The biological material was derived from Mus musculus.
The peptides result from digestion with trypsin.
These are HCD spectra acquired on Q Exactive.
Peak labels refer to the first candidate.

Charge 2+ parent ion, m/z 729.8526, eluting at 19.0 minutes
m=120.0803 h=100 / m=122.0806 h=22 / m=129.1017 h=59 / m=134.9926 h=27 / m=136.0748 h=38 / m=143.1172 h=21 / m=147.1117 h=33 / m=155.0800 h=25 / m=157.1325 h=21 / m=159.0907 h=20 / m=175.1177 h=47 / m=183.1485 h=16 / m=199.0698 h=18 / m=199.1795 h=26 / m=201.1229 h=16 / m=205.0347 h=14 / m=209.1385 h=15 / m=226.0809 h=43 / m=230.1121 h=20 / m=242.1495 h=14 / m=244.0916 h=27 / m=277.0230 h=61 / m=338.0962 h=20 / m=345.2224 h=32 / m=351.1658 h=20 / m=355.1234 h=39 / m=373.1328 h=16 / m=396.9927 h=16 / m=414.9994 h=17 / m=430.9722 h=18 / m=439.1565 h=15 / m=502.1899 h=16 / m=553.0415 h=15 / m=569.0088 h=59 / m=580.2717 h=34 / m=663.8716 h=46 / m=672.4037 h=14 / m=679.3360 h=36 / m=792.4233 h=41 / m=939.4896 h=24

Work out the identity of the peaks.
y1 147.1117
y3 351.1658
y5 580.2717
y6 679.3360
y7 792.4233
y8 939.4896
b2 244.0916
b3 373.1328
y1-H2O 129.1017
b2-H2O 226.0809
b3-H2O 355.1234
b4-H2O 502.1899
imm(F) 120.0803

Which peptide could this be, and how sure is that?
ENEFFIVTQTCK (99%)

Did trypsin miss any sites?
Missed sites: 0.

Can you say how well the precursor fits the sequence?
We calculate m/z 729.8503, so the error is +3.1 ppm.